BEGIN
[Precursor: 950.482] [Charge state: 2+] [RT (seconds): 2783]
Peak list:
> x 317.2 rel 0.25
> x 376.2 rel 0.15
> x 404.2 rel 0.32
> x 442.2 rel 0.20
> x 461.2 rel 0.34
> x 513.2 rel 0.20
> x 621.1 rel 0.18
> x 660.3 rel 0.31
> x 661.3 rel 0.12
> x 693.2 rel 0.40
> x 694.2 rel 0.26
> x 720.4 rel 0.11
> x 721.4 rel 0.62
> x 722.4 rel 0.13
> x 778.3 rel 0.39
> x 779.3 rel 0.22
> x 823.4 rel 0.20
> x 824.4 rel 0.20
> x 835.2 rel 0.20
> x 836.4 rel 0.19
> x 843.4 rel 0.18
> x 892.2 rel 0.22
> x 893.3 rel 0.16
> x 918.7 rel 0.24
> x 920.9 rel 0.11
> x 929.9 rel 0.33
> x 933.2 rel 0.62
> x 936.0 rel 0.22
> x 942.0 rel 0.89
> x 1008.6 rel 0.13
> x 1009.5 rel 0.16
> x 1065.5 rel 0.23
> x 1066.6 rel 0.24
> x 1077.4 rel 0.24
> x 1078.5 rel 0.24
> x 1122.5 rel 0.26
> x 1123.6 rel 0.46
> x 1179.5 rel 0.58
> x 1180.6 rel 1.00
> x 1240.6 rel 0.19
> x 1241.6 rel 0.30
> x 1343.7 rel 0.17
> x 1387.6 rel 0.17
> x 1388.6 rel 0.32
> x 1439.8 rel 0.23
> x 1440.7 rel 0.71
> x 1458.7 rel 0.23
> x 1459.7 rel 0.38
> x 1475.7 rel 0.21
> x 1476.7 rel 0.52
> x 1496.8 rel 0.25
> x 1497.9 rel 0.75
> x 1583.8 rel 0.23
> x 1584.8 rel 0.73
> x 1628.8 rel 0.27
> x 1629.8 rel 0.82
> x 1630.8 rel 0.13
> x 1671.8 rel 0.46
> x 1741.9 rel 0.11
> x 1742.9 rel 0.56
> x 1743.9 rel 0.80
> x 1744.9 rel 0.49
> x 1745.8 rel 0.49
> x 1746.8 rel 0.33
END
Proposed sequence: [+229.1629]-SSGPYGGGGQYFAK[+42.0106]PR
Match confidence: 99%
Molecular formula: C83[13C]4H127N22[15N]O25 | Share of listed intensity explained: 31% | Protein: Heterogeneous nuclear ribonucleoprotein A1 (HNRNPA1, P09651) | Position in protein: 337-352 | Measured neutral mass: 1898.949 Da
Assignments: 317.2 -> b1, 376.2 -> a2, 404.2 -> b2, 442.2 -> y3, 461.2 -> b3, 513.2 -> y4, 660.3 -> y5, 661.3 -> y5 isotope, 720.4 -> y13++, 721.4 -> b5, 722.4 -> b5 isotope, 778.3 -> b6, 779.3 -> b6 isotope, 823.4 -> y6, 1008.6 -> y8, 1065.5 -> y9, 1077.4 -> b10, 1122.5 -> y10, 1179.5 -> y11, 1240.6 -> b11, 1387.6 -> b12, 1439.8 -> y13, 1458.7 -> b13, 1496.8 -> y14, 1583.8 -> y15, 1628.8 -> b14

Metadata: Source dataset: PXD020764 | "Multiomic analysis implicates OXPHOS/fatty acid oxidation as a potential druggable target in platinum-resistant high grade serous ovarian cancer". The origin of the sample is Homo sapiens. Sample details: material: cells; health: high grade serous ovarian cancer; extract: acetyl-lysine peptide enrichment (acetylome); multiplexed conditions: cell line pairs (platinum-sensitive and resistant), carboplatin 8 h, 24 h or vehicle, plus bridge channel. Peptides were produced with trypsin as the protease. Run on Orbitrap Fusion, fragmented with CID. Fragment masses are of low resolution, good to about 0.5 m/z.